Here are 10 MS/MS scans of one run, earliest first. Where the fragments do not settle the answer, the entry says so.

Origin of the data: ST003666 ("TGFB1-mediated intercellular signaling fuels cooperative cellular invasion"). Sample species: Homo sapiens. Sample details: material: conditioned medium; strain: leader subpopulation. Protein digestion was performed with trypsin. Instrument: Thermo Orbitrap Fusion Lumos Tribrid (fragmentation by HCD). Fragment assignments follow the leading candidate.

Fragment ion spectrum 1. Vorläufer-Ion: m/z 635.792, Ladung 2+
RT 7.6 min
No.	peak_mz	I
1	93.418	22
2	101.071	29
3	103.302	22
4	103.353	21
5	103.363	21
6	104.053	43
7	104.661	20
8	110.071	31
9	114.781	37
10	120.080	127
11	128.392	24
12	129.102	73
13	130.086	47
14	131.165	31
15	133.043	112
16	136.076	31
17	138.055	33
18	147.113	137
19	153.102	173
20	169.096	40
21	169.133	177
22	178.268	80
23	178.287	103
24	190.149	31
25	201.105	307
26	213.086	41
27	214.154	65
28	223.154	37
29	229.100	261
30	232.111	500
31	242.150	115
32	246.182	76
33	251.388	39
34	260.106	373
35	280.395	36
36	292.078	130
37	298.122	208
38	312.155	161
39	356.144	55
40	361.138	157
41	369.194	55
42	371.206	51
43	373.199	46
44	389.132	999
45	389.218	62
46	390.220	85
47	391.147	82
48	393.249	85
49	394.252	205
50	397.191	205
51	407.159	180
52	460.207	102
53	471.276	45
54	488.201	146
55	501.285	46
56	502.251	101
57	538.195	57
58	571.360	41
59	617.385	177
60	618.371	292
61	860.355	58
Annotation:
- 147.113: y1
- 502.251: y4
- 860.355: y8
- 312.155: b3
- 129.102: y1-H2O
- 130.086: y1-NH3
- 169.133: a2
Suggested sequence: PVDVGGDEPEEK
Certainty: 55%

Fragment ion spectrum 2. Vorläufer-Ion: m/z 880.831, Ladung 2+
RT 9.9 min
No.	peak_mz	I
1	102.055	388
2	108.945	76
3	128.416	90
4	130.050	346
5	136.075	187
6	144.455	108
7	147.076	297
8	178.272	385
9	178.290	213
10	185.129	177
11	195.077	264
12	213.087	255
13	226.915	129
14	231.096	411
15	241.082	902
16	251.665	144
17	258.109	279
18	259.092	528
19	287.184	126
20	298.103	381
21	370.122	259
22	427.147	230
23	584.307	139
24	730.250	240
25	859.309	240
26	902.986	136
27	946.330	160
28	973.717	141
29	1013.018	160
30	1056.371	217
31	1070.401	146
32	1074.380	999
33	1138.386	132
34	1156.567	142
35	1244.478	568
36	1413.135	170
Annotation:
- 147.076: y1
- 298.103: y2
- 427.147: y3
- 730.250: y6
- 859.309: y7
- 1074.380: y9
- 1244.478: y11
- 259.092: b2
- 130.050: y1-NH3
- 1056.371: y9-H2O
- 241.082: b2-H2O
- 370.122: b3-H2O
- 102.055: a1
- 231.096: a2
- 258.109: QE internal
Suggested sequence: EEEEGISQESSEEEQ plus a sodium ion in place of a proton (+21.982 Da), site not determined
Certainty: 90%
Organism: Homo sapiens

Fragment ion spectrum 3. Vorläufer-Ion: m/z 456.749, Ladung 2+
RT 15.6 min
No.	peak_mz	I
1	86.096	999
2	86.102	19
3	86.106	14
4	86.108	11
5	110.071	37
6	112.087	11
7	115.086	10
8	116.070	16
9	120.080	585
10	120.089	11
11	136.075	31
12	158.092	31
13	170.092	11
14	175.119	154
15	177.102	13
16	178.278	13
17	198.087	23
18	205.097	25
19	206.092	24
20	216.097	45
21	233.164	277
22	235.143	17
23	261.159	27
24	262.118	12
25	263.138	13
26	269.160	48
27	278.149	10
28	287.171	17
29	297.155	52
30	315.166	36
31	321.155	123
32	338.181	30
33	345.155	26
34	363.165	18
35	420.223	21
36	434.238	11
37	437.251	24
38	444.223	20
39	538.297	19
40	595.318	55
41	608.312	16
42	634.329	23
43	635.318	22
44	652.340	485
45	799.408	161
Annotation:
- 175.119: y1
- 338.181: y2
- 437.251: y3
- 538.297: y4
- 595.318: y5
- 652.340: y6
- 799.408: y7
- 261.159: b2
- 158.092: y1-NH3
- 321.155: y2-NH3
- 420.223: y3-NH3
- 634.329: y6-H2O
- 635.318: y6-NH3
- 233.164: a2
- 177.102: FG-CO internal
- 198.087: GGT-H2O internal
- 205.097: FG internal
- 216.097: GGT internal
- 235.143: VY-CO internal
- 262.118: FGG internal
- 263.138: VY internal
- 315.166: GGTV internal
- 363.165: FGGT internal
- 86.096: L/I immonium
- 112.087: R-NH3 immonium
- 120.080: F immonium
- 136.075: Y immonium
Suggested sequence: IFGGTVYR
Certainty: 99%
Share of listed intensity explained: 90%; Organism: Homo sapiens; Specificity: one end was not made by the enzyme; Residues whose order the peaks leave open: none

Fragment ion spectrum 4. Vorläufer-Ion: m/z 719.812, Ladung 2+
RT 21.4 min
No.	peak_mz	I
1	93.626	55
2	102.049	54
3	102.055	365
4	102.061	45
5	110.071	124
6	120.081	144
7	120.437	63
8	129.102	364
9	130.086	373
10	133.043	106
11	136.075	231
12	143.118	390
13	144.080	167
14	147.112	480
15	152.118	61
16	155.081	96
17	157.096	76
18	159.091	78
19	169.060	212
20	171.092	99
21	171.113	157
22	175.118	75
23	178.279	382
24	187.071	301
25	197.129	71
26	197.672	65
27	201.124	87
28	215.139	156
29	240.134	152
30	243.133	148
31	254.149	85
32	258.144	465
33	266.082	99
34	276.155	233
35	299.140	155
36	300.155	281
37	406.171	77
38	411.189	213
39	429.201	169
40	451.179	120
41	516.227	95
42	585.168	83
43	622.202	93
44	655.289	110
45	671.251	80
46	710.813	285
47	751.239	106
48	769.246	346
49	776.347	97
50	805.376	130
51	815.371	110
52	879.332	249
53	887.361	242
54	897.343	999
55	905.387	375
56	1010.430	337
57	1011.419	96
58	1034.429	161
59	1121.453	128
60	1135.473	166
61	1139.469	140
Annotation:
- 147.112: y1
- 276.155: y2
- 671.251: y5
- 897.343: y7
- 1010.430: y8
- 1139.469: y9
- 655.289: y11^2+
- 187.071: b2
- 300.155: b3
- 429.201: b4
- 905.387: b8
- 1034.429: b9
- 129.102: y1-H2O
- 130.086: y1-NH3
- 258.144: y2-H2O
- 516.227: y4-H2O
- 879.332: y7-H2O
- 1121.453: y9-H2O
- 169.060: b2-H2O
- 411.189: b4-H2O
- 102.055: a1
- 710.813: p-H2O^2+
- 143.118: GL-CO internal
- 171.113: GL internal
- 215.139: LE-CO internal
- 243.133: LE internal
- 751.239: PED(na)EEE internal
Suggested sequence: EGLELPEDEEEK and a sodium ion in place of a proton (+21.982 Da), position not fixed by the fragments
Certainty: 90%

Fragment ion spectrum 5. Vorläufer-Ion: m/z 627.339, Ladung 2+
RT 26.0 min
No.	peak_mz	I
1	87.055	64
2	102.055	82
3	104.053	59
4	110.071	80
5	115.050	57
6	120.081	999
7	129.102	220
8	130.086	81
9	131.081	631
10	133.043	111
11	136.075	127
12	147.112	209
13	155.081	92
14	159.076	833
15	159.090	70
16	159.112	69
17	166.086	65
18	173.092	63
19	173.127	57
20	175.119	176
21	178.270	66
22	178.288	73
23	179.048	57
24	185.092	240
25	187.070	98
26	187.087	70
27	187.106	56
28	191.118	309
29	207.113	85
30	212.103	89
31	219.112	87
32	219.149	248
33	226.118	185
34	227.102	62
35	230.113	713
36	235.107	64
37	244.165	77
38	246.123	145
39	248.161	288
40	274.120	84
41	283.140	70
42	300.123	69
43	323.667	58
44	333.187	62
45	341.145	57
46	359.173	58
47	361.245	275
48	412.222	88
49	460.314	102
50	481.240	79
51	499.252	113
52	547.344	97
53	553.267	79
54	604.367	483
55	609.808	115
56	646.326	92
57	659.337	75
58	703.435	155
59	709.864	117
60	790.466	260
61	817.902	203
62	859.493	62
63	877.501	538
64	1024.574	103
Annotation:
- 147.112: y1
- 248.161: y2
- 361.245: y3
- 460.314: y4
- 547.344: y5
- 604.367: y6
- 703.435: y7
- 790.466: y8
- 877.501: y9
- 1024.574: y10
- 159.076: b2
- 230.113: b3
- 129.102: y1-H2O
- 130.086: y1-NH3
- 859.493: y9-H2O
- 212.103: b3-H2O
- 359.173: b4-H2O
- 131.081: a2
- 159.112: SV-CO internal
- 187.106: SV internal
- 191.118: AF-CO internal
- 207.113: FS-CO internal
- 219.112: AF internal
- 235.107: FS internal
- 120.081: F immonium
Suggested sequence: SAAFSSVGSVITK
Certainty: 99%
Share of listed intensity explained: 64%; Organism: Homo sapiens; Specificity: one end was not made by the enzyme; Residues whose order the peaks leave open: S1-A2

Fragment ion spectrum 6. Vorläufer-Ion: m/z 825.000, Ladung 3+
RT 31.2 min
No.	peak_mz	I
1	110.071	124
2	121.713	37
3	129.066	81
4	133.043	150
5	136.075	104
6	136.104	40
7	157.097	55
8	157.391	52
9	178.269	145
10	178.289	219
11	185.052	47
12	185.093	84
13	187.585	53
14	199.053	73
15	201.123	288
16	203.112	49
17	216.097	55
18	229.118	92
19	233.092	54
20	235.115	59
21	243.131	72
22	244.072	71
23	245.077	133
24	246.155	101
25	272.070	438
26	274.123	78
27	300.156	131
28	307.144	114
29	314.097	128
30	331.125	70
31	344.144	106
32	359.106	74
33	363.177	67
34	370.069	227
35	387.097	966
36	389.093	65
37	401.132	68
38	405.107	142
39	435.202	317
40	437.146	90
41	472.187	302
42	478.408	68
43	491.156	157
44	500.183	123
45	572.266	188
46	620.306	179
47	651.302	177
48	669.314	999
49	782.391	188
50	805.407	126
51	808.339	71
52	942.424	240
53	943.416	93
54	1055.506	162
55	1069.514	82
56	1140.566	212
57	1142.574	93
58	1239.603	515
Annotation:
- 307.144: y2
- 435.202: y4
- 572.266: y5
- 669.314: y6
- 782.391: y7
- 942.424: y8
- 1055.506: y9
- 1239.603: y11
- 620.306: y11^2+
- 272.070: b2
- 387.097: b3
- 500.183: b4
- 370.069: b3-NH3
- 133.043: a1
- 244.072: a2
- 359.106: a3
- 472.187: a4
- 129.066: GA internal
- 157.097: PS-CO internal
- 185.093: PS internal
- 201.123: SL internal
- 216.097: SQ internal
- 229.118: DI internal
- 245.077: DE internal
- 274.123: LC(cam) internal
- 331.125: SQD internal
- 344.144: DID internal
- 363.177: PHGA internal
- 405.107: DEC(cam) internal
- 491.156: C(cam)SQD internal
- 110.071: H immonium
Suggested sequence: C(cam)Q(-nh3)DIDEC(cam)SQDPSLC(cam)LPHGAC(cam)K
Certainty: 75%

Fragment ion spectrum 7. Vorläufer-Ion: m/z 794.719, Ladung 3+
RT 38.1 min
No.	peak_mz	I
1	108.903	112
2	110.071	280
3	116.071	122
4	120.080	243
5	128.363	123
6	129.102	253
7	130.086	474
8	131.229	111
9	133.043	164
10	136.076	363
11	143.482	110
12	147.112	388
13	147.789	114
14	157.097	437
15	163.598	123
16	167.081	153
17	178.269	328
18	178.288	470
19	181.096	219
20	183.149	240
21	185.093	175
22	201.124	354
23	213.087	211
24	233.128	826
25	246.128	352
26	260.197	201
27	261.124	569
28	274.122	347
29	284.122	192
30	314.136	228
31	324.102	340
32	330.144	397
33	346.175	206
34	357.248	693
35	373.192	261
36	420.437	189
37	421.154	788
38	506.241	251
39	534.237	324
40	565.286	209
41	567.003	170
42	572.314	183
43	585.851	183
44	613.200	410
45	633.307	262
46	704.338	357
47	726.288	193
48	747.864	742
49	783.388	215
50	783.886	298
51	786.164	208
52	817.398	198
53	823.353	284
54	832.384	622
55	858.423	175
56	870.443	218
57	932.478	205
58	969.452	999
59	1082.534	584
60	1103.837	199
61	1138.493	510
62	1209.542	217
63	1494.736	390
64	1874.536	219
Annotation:
- 147.112: y1
- 260.197: y2
- 357.248: y3
- 832.384: y7
- 969.452: y8
- 1082.534: y9
- 1494.736: y13
- 747.864: y13^2+
- 783.388: y14^2+
- 185.093: b2
- 817.398: b7
- 129.102: y1-H2O
- 130.086: y1-NH3
- 633.307: y11-NH3^2+
- 167.081: b2-H2O
- 157.097: a2
- 314.136: PDT internal
- 373.192: C(cam)IV internal
- 421.154: PYC(cam) internal
- 534.237: PYC(cam)I internal
- 110.071: H immonium
- 133.043: C(cam) immonium
- 136.076: Y immonium
- 783.886: y14^2+ M+1
Suggested sequence: PSPYC(cam)IVAPDTVIHC(cam)EGEPIK
Certainty: 90%
Share of listed intensity explained: 48%; Organism: Homo sapiens; Specificity: one end was not made by the enzyme; Residues whose order the peaks leave open: P1-S2, P3-V7, P9-V12, C15-E18

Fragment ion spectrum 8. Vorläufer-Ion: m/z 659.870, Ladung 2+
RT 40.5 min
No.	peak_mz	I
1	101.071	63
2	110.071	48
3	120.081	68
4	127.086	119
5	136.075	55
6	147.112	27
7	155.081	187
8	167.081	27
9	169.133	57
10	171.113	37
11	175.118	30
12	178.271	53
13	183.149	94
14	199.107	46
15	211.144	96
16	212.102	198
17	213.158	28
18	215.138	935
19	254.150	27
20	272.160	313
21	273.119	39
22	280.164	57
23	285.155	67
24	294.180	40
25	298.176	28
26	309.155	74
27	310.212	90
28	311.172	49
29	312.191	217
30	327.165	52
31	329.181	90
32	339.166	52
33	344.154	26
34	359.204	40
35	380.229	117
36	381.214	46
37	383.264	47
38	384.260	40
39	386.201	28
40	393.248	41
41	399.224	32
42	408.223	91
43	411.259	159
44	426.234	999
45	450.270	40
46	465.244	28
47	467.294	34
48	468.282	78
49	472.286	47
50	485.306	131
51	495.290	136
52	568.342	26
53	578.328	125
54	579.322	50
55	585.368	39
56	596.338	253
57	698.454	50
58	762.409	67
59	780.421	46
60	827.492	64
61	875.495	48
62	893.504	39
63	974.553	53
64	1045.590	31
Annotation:
- 215.138: y2
- 272.160: y3
- 329.181: y4
- 426.234: y5
- 199.107: b2
- 312.191: b3
- 411.259: b4
- 468.282: b5
- 596.338: b6
- 780.421: b8
- 893.504: b9
- 254.150: y3-H2O
- 311.172: y4-H2O
- 294.180: b3-H2O
- 393.248: b4-H2O
- 450.270: b5-H2O
- 578.328: b6-H2O
- 762.409: b8-H2O
- 875.495: b9-H2O
- 171.113: a2
- 383.264: a4
- 568.342: a6
- 127.086: PG-CO internal
- 155.081: PG internal
- 183.149: PI-CO internal
- 211.144: PI internal
- 212.102: PGG internal
- 213.158: IV internal
- 280.164: PSI-H2O internal
- 285.155: VGQ internal
- 298.176: PSI internal
- 309.155: PGGP internal
- 310.212: PIV internal
- 495.290: PIVGQ internal
- 101.071: Q immonium
Suggested sequence: TPIVGQPSIPGGPV
Certainty: 99%
Share of listed intensity explained: 77%; Organism: Bos taurus; Specificity: one end was not made by the enzyme; Residues whose order the peaks leave open: T1-P2, P7-S8, P13-V14

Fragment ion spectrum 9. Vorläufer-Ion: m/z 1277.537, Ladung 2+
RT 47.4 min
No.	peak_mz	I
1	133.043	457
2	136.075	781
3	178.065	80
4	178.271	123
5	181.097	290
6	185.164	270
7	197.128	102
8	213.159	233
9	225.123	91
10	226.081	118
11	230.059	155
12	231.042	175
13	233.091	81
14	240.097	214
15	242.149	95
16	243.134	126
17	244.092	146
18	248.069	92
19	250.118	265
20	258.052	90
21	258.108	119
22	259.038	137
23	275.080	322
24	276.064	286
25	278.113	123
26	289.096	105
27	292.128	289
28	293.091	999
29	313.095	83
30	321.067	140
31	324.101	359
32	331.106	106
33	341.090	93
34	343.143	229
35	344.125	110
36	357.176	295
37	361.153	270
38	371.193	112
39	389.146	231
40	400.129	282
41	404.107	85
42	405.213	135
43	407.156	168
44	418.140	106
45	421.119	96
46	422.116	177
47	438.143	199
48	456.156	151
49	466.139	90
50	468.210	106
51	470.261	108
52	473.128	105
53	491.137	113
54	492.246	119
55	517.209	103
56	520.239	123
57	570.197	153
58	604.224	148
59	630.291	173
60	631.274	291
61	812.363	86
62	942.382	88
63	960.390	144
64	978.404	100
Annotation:
- 293.091: y2
- 456.156: y3
- 570.197: y4
- 213.159: b2
- 470.261: b4
- 630.291: b5
- 978.404: b8
- 275.080: y2-H2O
- 276.064: y2-NH3
- 438.143: y3-H2O
- 960.390: b8-H2O
- 185.164: a2
- 343.143: SIC(cam)-H2O internal
- 357.176: VEQ internal
- 361.153: SIC(cam) internal
- 371.193: QLE internal
- 389.146: ENY-H2O internal
- 400.129: EQC(cam)-H2O internal
- 404.107: C(cam)C(cam)T-H2O internal
- 405.213: LYQ internal
- 407.156: ENY internal
- 418.140: EQC(cam) internal
- 422.116: C(cam)C(cam)T internal
- 492.246: SLYQ internal
- 517.209: VEQC(cam) internal
- 520.239: LENY internal
- 133.043: C(cam) immonium
- 136.075: Y immonium
Suggested sequence: IVEQC(cam)C(cam)TSIC(cam)SLYQLENYC(cam)N
Certainty: 90%
Share of listed intensity explained: 58%; Organism: Homo sapiens; Specificity: one end was not made by the enzyme; Residues whose order the peaks leave open: I1-V2, E3-Q4, C6-S8, I9-E16, C19-N20

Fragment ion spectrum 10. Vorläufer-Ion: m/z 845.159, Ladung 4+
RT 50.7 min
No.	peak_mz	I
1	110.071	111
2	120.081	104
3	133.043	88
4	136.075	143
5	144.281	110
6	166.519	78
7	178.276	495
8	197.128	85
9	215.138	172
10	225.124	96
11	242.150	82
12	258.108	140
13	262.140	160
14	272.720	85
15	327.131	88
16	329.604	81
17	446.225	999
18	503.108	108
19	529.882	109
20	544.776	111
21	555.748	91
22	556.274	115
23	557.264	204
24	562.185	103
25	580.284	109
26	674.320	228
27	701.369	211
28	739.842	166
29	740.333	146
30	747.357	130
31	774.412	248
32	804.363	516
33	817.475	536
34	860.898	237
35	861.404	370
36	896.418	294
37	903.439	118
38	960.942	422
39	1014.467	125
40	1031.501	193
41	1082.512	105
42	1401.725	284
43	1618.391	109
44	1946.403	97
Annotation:
- 262.140: y2
- 446.225: y4
- 774.412: y7
- 903.439: b8
- 1031.501: b9
- 544.776: b10^2+
- 674.320: b12^2+
- 739.842: b13^2+
- 804.363: b14^2+
- 860.898: b15^2+
- 896.418: b16^2+
- 960.942: b17^2+
- 556.274: y5-H2O
- 557.264: y5-NH3
- 1014.467: b9-NH3
- 197.128: TL-H2O internal
- 215.138: TL internal
- 242.150: IQ internal
- 258.108: QE internal
- 110.071: H immonium
- 133.043: C(cam) immonium
- 861.404: b15^2+ M+1
Suggested sequence: PLHTLM(ox)HGQGVC(cam)MELAEIEAIQESLQPSDK
Certainty: 80%
Not ruled out: P(ox)LHTLMHGQGVC(cam)MELAEIEAIQESLQPSDK - 5%
The doubt is over which residue is modified.
Organism: Homo sapiens